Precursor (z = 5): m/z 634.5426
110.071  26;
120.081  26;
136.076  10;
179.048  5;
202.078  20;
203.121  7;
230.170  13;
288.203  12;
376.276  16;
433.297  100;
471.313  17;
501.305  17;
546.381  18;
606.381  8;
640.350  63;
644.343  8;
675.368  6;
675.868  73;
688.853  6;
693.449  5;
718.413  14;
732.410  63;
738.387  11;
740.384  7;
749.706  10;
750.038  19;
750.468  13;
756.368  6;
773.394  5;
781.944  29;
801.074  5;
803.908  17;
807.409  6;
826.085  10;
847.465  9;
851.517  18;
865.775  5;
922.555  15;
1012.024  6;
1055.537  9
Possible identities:
1. (tmt)-DLADK(tmt)YDALVMVDDSHATGFIGK(tmt) | secure
Modifications: a TMT 6/10/11-plex tag on the N-terminus, a TMT 6/10/11-plex tag on K5 and a TMT 6/10/11-plex tag on K23; Chemical formula: C133[13C]12H229N30[15N]3O43S; Bond coverage: 17 of 22; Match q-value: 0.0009; Order taken from the database: D1-D4, Y6-D7
Annotated peaks: 376.276 -> y1 | 433.297 -> y2 | 546.381 -> y3 | 693.449 -> y4 | 750.468 -> y5 | 851.517 -> y6 | 922.555 -> y7 | 688.853 -> y11(2+) | 738.387 -> y12(2+) | 803.908 -> y13(2+) | 644.343 -> b4 | 501.305 -> b5(2+) | 640.350 -> b7(2+) | 675.868 -> b8(2+) | 732.410 -> b9(2+) | 781.944 -> b10(2+) | 847.465 -> b11(2+) | 1012.024 -> b14(2+) | 1055.537 -> b15(2+) | 773.394 -> b17(3+) | 826.085 -> b19(3+) | 110.071 -> imm H | 120.081 -> imm F | 136.076 -> imm Y | 230.170 -> tag ion

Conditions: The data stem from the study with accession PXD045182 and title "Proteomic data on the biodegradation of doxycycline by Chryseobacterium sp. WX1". The sample was taken from Chryseobacterium sp. P567. Sample details: strain: WX1; material: cells; time: 24 h; medium: doxycycline degradation medium. Protease: trypsin. Instrument: Orbitrap Exploris 480 (fragmentation by HCD).